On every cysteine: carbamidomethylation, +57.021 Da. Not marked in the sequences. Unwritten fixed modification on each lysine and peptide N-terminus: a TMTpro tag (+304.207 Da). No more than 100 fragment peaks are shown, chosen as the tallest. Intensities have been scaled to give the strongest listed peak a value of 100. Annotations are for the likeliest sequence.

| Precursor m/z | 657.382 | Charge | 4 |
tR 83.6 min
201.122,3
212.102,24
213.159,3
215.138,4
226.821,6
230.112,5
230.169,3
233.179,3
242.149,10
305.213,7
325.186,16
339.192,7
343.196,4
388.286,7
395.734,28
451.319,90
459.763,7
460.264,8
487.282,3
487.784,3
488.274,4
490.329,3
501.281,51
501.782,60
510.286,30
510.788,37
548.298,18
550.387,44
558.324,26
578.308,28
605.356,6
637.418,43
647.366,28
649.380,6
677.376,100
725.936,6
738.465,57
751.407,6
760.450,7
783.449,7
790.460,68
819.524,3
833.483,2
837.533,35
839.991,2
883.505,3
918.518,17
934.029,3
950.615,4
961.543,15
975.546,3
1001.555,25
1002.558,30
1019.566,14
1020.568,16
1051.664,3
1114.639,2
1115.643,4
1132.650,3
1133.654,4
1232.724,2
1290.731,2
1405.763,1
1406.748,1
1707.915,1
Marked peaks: {"751.407": "y7", "961.543": "y9", "725.936": "y11^2", "783.449": "y12^2", "839.991": "y13^2", "883.505": "y14^2", "934.029": "y15^2", "548.298": "b3", "647.366": "b4", "760.450": "b5", "833.483": "b11^2", "305.213": "intact tag"}
Sequence: AGDVITSLN(deam)GKPISSFAALR [90%]
Molecular formula: C105[13C]14H198N26[15N]4O35
Matched intensity: 10%
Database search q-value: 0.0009
Measured neutral mass: 2625.499 Da
Residues the ladder does not order: A1-D3, G10-K11, P12-I13, S14-R20

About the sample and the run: Digestion enzyme: trypsin. These spectra were measured on Orbitrap Fusion Lumos.